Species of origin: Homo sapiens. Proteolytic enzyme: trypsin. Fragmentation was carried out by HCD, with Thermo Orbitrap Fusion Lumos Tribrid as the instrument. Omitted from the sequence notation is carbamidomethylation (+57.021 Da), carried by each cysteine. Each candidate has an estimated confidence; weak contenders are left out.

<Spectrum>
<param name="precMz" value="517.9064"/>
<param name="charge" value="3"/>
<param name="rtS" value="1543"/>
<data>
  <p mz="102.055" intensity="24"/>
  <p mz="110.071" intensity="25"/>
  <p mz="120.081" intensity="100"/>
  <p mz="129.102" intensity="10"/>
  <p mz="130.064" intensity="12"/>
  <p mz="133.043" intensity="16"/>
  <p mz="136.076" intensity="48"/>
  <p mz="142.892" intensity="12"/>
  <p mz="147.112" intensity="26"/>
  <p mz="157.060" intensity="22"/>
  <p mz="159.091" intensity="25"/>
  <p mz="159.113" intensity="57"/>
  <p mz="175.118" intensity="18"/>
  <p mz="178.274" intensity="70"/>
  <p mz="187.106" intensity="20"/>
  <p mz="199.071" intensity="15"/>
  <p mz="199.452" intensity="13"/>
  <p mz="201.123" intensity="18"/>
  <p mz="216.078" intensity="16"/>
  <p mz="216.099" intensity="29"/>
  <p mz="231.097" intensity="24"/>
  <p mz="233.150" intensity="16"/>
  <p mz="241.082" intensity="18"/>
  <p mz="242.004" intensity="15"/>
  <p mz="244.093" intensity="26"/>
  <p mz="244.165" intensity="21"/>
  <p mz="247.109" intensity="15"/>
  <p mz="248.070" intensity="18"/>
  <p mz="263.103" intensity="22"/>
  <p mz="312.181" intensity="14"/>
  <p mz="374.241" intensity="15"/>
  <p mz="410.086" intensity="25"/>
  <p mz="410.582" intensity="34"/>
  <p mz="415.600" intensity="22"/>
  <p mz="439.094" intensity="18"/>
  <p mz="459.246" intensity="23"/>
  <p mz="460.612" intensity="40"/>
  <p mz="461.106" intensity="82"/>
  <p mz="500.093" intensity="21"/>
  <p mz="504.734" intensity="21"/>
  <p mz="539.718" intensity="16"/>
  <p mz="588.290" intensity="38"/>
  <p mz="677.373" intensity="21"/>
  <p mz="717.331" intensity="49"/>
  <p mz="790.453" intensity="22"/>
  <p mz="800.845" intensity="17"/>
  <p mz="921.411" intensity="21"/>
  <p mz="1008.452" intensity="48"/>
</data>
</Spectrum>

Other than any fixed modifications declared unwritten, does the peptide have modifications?
Negative.

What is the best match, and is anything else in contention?
EEVSVSGFEEFHR, probability 0.99

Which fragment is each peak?
- a1, 102.06
- H immonium, 110.07
- F immonium, 120.08
- y1, 175.12
- a2, 231.10
- b2-18, 241.08
- y2, 312.18
- y3, 459.25
- y8^2, 504.73
- y4, 588.29
- y5, 717.33
- y7, 921.41
- y8, 1008.45

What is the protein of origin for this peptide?
Thioredoxin domain-containing protein 17 (TXNDC17, Q9BRA2), residues 5 to 17.

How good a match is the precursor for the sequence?
The theoretical m/z is 517.9073, which gives an error of -1.8 ppm.

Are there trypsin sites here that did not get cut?
None.